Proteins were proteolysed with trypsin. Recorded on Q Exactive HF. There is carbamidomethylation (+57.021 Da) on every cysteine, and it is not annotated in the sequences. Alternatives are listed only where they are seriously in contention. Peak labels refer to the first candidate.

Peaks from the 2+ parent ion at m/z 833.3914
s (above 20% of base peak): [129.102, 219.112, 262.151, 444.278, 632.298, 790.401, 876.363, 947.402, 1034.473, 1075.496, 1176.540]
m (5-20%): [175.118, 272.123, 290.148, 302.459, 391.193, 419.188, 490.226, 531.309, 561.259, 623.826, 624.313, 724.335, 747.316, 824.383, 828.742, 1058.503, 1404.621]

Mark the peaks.
mz,ion
175.12,y1
262.15,y2
561.26,y5
632.30,y6
747.32,y7
876.36,y8
947.40,y9
1075.50,y10
1176.54,y11
724.34,y14++
219.11,b2
290.15,b3
419.19,b4
490.23,b5
790.40,b8
1034.47,b10
1404.62,b14
391.19,a4
824.38,precursor-H2O++
272.12,AAE internal

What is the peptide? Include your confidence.
FAAEATKAEDAPSDSR
P(correct): 99%